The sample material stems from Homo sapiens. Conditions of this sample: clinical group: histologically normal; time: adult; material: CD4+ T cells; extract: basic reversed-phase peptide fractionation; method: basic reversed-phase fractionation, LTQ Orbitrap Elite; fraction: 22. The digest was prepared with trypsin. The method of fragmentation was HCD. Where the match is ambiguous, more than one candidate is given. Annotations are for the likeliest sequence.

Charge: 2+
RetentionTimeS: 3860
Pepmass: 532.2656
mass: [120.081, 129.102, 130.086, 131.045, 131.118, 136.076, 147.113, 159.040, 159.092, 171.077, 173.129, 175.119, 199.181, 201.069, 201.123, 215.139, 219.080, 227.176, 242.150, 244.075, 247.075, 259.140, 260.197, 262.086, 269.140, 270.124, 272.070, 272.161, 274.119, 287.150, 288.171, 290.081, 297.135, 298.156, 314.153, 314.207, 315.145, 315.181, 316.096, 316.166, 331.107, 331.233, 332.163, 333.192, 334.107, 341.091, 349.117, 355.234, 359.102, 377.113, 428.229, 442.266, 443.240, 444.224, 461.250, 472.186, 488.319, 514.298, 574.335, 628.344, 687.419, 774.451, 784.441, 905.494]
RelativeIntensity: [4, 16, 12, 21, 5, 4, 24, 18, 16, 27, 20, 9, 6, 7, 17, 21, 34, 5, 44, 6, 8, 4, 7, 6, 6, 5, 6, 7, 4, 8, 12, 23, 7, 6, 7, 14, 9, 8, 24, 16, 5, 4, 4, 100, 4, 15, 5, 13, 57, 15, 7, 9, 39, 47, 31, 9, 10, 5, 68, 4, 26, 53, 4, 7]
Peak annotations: 147.113 y1 +K, 333.192 y2 +W, 461.250 y3 +Q, 574.335 y4 +I, 687.419 y5 +I, 774.451 y6 +S, 905.494 y7 +M, 159.040 b1 +(carb)-D, 290.081 b2 +M, 377.113 b3 +S, 129.102 y1-H2O, 130.086 y1-NH3, 315.181 y2-H2O, 316.166 y2-NH3, 443.240 y3-H2O, 444.224 y3-NH3, 272.070 b2-H2O, 359.102 b3-H2O, 472.186 b4-H2O, 131.045 a1, 262.086 a2, 349.117 a3, 173.129 int(SI-CO), 199.181 int(II-CO), 201.069 int(MS-H2O), 201.123 int(SI), 219.080 int(MS), 227.176 int(II), 242.150 int(IQ), 287.150 int(QW-CO), 314.153 int(MSI-H2O), 314.207 int(SII), 315.145 int(QW), 332.163 int(MSI), 355.234 int(IIQ), 428.229 int(IQW), 442.266 int(SIIQ), 159.092 imm(W)
Top candidate: (carb)-DMSIIQWK (prob. 99%)
PTMs: carbamylation on the N-terminus
Theoretical neutral mass: 1062.5168 Da
Bonds covered: 7 of 7
Protein match: Echinoderm microtubule-associated protein-like 4 (EML4, Q9HC35)
Location: 856-863
Organism: Homo sapiens
Measured neutral mass: 1062.517 Da
Residues the ladder does not order: none